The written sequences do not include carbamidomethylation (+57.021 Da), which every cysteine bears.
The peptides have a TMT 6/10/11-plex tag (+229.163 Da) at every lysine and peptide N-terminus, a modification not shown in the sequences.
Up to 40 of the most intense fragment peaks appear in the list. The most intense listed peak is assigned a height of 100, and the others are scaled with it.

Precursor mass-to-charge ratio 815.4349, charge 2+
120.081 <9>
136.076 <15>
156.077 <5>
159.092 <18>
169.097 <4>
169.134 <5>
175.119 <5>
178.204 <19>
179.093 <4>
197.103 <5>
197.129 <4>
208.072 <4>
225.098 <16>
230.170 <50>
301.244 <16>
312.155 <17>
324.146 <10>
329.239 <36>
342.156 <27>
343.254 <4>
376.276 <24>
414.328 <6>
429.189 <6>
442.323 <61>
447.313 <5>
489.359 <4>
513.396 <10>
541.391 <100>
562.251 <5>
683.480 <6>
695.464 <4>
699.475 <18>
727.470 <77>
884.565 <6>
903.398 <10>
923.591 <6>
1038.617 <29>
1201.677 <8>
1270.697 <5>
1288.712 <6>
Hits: {"VLVWPVDYSHW": 0.99}
PTMs: only the fixed ones; Chemical formula: C78[13C]4H113N16[15N]O18; Theoretical neutral mass: 1628.8554 Da; Precursor error: -0.1 ppm; Protein: UDP-glucuronosyltransferase (Ugt2b36, Q3UEP4); Protein positions: 26-36; Organism: Mus musculus; Precursor neutral mass: 1628.855 Da; Termini: one end was not made by the enzyme; Order taken from the database: P5-V6, H10-W11
Fragment assignments:
  136.076 imm Y
  159.092 imm W
  169.134 PV-CO internal
  197.103 SH-CO internal
  197.129 PV internal
  225.098 SH internal
  230.170 cleaved tag
  301.244 a1
  312.155 PVD internal
  324.146 y2-H2O
  329.239 b1
  342.156 y2
  414.328 a2
  429.189 y3
  442.323 b2
  513.396 a3
  541.391 b3
  562.251 PVDYS internal
  699.475 a4
  727.470 b4
  903.398 y7
  923.591 b6
  1038.617 b7
  1201.677 b8
  1270.697 b9-H2O
  1288.712 b9

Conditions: Organism(s): Mus musculus. Sample conditions: run type: fraction series; material: liver; genotype: Hlcs floxed; time: 24 h fasted; tmt mix: eGFP-injected control and iCre-injected Hlcs liver knockout; fraction: 12. Protein cleavage by trypsin. These are HCD spectra acquired on Orbitrap Fusion Lumos.